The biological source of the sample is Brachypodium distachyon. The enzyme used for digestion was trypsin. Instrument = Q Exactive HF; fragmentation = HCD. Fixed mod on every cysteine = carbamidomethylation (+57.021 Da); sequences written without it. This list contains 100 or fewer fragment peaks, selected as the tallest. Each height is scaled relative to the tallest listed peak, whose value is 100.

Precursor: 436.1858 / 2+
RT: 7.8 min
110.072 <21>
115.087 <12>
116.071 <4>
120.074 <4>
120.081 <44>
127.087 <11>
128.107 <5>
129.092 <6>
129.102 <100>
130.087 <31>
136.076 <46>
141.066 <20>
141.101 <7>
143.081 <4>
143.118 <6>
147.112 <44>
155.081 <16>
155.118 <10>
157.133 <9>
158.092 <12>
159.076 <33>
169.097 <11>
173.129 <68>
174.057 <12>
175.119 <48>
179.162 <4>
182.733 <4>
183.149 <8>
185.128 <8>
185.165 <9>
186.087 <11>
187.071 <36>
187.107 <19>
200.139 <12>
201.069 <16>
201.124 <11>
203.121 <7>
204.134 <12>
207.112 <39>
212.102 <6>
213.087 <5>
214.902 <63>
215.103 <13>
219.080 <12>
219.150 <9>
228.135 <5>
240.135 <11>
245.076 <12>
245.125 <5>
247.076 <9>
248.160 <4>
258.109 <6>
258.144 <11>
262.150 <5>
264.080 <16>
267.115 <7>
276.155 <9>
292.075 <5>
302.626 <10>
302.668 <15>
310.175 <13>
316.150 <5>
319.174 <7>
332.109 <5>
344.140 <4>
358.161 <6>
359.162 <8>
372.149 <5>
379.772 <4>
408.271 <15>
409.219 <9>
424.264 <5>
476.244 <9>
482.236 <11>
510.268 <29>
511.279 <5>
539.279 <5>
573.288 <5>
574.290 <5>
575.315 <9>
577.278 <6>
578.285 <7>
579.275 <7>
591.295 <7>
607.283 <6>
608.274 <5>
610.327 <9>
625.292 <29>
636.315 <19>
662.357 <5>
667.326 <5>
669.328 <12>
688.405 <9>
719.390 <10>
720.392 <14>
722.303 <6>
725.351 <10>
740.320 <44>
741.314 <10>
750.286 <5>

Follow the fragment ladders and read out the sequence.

The uncharged mass of the precursor at m/z 436.1858 (2+) is 870.357 Da.

y-ion series, C-terminus onward, starting at 19.018 (water plus a proton):
y1 175.119: +156.101 = R
y2 262.150: +87.031 = S
y3 409.219: +147.069 = F
y4 510.268: +101.049 = T
y5 625.292: +115.024 = D
y6 740.320: +115.028 = D
Last y -> MH+ (whole peptide): 131.04 = M

Peptide match MDDTFSR; calc. mass 870.354 Da.

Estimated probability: 99%
Annotation: 175.119 [y1]; 740.320 [y6]; 120.081 [imm. F]; 510.268 [y4]; 625.292 [y5]; 219.080 [a2]; 158.092 [y1-NH3]; 409.219 [y3]; 247.076 [b2]; 722.303 [y6-H2O]; 607.283 [y5-H2O]; 245.125 [y2-NH3]; 262.150 [y2]